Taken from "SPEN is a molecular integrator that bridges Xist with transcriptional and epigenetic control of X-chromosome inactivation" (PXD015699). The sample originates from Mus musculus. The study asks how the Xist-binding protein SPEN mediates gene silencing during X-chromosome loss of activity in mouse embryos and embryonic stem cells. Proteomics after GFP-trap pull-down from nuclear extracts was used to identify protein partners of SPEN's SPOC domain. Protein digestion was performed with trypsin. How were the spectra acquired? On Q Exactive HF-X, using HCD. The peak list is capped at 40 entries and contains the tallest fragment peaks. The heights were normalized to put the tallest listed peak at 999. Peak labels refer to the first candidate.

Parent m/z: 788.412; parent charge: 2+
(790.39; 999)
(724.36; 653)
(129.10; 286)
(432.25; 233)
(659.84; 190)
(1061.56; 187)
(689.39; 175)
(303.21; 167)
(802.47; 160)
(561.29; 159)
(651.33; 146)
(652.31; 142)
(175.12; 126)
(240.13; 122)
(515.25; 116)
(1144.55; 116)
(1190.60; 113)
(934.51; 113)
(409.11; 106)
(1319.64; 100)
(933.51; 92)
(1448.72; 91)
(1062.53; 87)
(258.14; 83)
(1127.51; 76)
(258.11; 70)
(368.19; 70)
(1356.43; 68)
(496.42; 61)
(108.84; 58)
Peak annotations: 303.21 is y2 +RK | 432.25 is y3 +E | 561.29 is y4 +E | 689.39 is y5 +K | 802.47 is y6 +L | 933.51 is y7 +M | 1061.56 is y8 +Q | 1190.60 is y9 +E | 659.84 is y10++ +Q | 724.36 is y11++ +E | 258.14 is b2 +KE | 515.25 is b4 +QE | 1144.55 is b9 | 129.10 is y1-H2O | 651.33 is y10-NH3++ | 240.13 is b2-H2O | 368.19 is b3-H2O | 1127.51 is b9-NH3 | 258.11 is internal EQ
Best match: KEQEQMLKEERK (confidence 99%)
Modified residues: none; Monoisotopic mass: 1574.8086 Da; Bond coverage: 10 of 11; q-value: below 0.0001; Organism: Mus musculus